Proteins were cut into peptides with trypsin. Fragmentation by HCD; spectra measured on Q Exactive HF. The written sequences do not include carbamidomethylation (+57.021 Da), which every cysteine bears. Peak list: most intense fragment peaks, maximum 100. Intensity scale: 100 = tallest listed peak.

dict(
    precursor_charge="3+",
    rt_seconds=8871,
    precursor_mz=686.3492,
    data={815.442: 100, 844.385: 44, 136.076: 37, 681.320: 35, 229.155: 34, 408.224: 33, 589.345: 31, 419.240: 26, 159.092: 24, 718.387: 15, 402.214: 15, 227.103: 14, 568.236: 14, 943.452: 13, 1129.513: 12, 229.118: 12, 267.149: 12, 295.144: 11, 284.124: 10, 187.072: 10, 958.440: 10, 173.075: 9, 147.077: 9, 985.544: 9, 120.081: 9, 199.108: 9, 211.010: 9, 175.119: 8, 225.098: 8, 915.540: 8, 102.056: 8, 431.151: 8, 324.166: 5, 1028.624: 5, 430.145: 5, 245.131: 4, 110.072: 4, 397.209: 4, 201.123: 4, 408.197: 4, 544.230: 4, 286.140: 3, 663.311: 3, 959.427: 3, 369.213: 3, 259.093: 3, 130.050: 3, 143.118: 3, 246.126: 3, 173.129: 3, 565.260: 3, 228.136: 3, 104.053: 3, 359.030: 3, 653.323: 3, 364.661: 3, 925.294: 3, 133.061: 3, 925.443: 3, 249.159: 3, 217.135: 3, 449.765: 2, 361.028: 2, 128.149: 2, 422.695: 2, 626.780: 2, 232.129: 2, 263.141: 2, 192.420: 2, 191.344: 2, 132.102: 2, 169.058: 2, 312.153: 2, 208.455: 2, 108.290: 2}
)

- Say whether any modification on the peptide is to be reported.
  No, nothing to report.

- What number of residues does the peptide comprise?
  It contains 18 residues.

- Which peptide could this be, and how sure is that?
  SHVEDLYVEGLPEGIPFR
Probability correct: 0.99
Alternative assignments: -

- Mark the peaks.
  * 175.119 = y1
* 419.240 = y3
* 589.345 = y5
* 718.387 = y6
* 815.442 = y7
* 408.224 = y7^2
* 985.544 = y9
* 225.098 = b2
* 324.166 = b3
* 568.236 = b5
* 681.320 = b6
* 844.385 = b7
* 422.695 = b7^2
* 943.452 = b8
* 1129.513 = b10
* 565.260 = b10^2
* 402.214 = y3-NH3
* 663.311 = b6-H2O
* 925.443 = b8-H2O
* 653.323 = a6
* 187.072 = EG internal
* 199.108 = PE-CO internal
* 201.123 = VE-CO internal
* 227.103 = PE internal
* 229.118 = VE internal
* 263.141 = YV internal
* 284.124 = PEG internal
* 286.140 = VEG internal
* 397.209 = EGLP internal
* 102.056 = immonium E
* 110.072 = immonium H
* 120.081 = immonium F
* 136.076 = immonium Y